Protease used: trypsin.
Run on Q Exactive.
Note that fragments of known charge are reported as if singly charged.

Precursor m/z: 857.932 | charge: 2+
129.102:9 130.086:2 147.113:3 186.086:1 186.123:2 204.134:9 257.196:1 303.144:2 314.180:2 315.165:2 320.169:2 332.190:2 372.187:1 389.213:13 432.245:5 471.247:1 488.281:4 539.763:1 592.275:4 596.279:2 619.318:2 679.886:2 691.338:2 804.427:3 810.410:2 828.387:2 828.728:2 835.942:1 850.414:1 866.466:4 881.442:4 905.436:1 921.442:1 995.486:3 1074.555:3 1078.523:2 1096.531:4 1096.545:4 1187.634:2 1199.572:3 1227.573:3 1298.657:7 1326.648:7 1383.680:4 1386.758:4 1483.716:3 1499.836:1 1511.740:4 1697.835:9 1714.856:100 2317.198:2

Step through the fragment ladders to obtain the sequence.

The precursor m/z of 857.932 at charge 2+ translates to a neutral mass of 1713.849 Da.

y series (read from the C-terminus; start 19.018, water plus a proton):
y1 147.113: +128.095 = K
y2 204.134: +57.021 = G
y3 332.190: +128.056 = Q
y4 389.213: +57.023 = G
y5 488.281: +99.068 = V
y6 619.318: +131.037 = M
y ion 905.436: +286.118 = an unassigned stretch
What is left from the last y ion to MH+: 809.42 = an unassigned stretch

Take a proton (1.007) as the start and read the b series from the N-terminus:
b2 320.169: +319.162 = a gap, perhaps R + Y
b4 596.279: +276.110 = a gap, perhaps E + F
b6 810.410: +214.131 = a gap, perhaps L/I + T
b7 881.442: +71.032 = A
b8 995.486: +114.044 = N
b9 1096.545: +101.059 = T
b10 1227.573: +131.028 = M
b11 1326.648: +99.075 = V
b12 1383.680: +57.032 = G
b13 1511.740: +128.060 = Q
MH+ less water exceeds the last b ion by 185.11, corresponding to a gap, perhaps G + K

Combined: <gap 319.162><gap 276.110><gap 214.131>ANTMVGQGK. These steps give only the mass of each gap.

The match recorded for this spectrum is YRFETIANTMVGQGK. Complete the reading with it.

YR accounts for the 319.162 gap (calc. 319.164).
FE accounts for the 276.110 gap (calc. 276.111).
TI accounts for the 214.131 gap (calc. 214.132).
The peptide's calculated mass is 1713.851 Da.

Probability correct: 0.99
Peak labels: {"y1-H2O": 129.102, "y1-NH3": 130.086, "y1": 147.113, "y2-H2O": 186.123, "y2": 204.134, "b2-NH3": 303.144, "y3-H2O": 314.180, "y3-NH3": 315.165, "b2": 320.169, "y3": 332.190, "y4-NH3": 372.187, "y4": 389.213, "y5-NH3": 471.247, "y5": 488.281, "b9-H2O++": 539.763, "b4": 596.279, "y6": 619.318, "b6": 810.410, "b7": 881.442, "y9": 905.436, "b8": 995.486, "b9-H2O": 1078.523, "b9": 1096.545, "b10": 1227.573, "a11": 1298.657, "b11": 1326.648, "b12": 1383.680, "b13": 1511.740, "prec": 1714.856}